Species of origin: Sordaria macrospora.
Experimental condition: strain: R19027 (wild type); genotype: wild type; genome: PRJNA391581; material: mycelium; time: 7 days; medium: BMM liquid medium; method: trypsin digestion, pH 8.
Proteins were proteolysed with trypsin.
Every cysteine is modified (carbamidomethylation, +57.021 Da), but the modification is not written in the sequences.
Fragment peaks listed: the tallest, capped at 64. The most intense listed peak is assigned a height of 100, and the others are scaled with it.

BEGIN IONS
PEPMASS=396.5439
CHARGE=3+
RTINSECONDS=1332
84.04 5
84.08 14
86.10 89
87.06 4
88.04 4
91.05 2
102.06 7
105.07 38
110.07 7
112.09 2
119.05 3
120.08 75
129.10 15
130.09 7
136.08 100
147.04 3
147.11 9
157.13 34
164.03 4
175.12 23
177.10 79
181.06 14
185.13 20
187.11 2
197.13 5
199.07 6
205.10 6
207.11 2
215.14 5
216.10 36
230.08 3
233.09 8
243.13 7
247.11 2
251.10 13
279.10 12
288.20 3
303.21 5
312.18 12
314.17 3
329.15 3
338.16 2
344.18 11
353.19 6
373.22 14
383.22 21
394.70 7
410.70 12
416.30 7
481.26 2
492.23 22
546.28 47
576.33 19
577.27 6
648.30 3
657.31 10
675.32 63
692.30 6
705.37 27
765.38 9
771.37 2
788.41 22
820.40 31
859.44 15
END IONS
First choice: SQLAIEYAHR
ID confidence: 0.99
Modified residues: none; Elemental formula: C52H82N16O16; Calculated mass: 1186.6095 Da; Precursor error: +0.3 ppm; Organism: Sordaria macrospora
Interpreted peaks:
  84.04 immonium E-H2O
  86.10 immonium L/I
  102.06 immonium E
  110.07 immonium H
  112.09 immonium R-NH3
  136.08 immonium Y
  157.13 internal LA-CO
  175.12 y1+
  185.13 internal LA
  199.07 b2-NH3+
  215.14 internal IE-CO
  216.10 b2+
  243.13 internal IE
  312.18 y2+
  314.17 internal AIE
  338.16 y5++
  383.22 y3+
  394.70 y6++
  546.28 y4+
  657.31 y5-H2O+
  675.32 y5+
  788.41 y6+
  859.44 y7+